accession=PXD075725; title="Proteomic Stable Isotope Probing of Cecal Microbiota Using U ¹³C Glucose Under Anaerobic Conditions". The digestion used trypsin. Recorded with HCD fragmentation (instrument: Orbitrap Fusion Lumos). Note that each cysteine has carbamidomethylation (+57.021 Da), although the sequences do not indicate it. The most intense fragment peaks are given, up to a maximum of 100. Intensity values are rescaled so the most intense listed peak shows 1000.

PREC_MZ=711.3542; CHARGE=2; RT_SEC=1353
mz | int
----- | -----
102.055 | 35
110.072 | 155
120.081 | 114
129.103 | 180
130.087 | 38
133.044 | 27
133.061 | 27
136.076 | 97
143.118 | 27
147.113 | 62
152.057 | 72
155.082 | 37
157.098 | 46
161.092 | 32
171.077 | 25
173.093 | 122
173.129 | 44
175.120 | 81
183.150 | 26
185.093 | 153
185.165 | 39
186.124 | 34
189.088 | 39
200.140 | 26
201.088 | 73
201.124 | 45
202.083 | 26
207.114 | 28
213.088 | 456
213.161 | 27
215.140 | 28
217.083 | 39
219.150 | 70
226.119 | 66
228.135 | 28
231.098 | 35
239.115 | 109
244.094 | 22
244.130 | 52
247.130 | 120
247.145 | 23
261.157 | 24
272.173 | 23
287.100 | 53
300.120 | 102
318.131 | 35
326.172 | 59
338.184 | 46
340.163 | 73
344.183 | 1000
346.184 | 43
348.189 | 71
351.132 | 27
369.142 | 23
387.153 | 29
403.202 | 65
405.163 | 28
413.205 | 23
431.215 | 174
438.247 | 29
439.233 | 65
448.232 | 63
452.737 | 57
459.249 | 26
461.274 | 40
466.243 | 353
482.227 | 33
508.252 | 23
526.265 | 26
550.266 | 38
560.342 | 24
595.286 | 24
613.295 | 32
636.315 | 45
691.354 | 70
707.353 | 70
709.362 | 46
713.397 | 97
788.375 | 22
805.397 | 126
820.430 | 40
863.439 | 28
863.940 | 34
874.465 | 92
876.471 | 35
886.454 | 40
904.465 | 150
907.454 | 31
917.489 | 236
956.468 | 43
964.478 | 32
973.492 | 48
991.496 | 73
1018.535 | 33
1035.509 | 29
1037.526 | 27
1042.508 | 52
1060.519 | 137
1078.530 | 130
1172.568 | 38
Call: HTVQPQNVSSPDL (very high, 99%)
PTMs: none | Molecular formula: C60H96N18O22 | Precursor mass error: -0.6 ppm | Matched intensity: 60% | Neutral mass: 1420.694 Da
Ions assigned:
| m/z | ion |
|---|---|
| 110.072 | imm(H) |
| 157.098 | SP-CO internal |
| 173.129 | TV-CO internal |
| 185.093 | SP internal |
| 200.140 | VQ-CO internal |
| 201.124 | TV internal |
| 213.088 | PD internal |
| 226.119 | QP internal |
| 228.135 | VQ internal |
| 239.115 | b2 |
| 247.130 | y2 |
| 300.120 | SPD internal |
| 326.172 | y3-H2O |
| 338.184 | b3 |
| 340.163 | PQN internal |
| 344.183 | y3 |
| 346.184 | b6^2+ |
| 387.153 | SSPD internal |
| 403.202 | b7^2+ |
| 413.205 | y4-H2O |
| 431.215 | y4 |
| 438.247 | a4 |
| 439.233 | PQNV internal |
| 448.232 | b4-H2O |
| 452.737 | b8^2+ |
| 466.243 | b4 |
| 526.265 | PQNVS internal |
| 613.295 | PQNVSS internal |
| 691.354 | b6 |
| 788.375 | b7-NH3 |
| 805.397 | b7 |
| 876.471 | a8 |
| 886.454 | b8-H2O |
| 904.465 | b8 |
| 956.468 | y9 |
| 973.492 | b9-H2O |
| 991.496 | b9 |
| 1060.519 | b10-H2O |
| 1078.530 | b10 |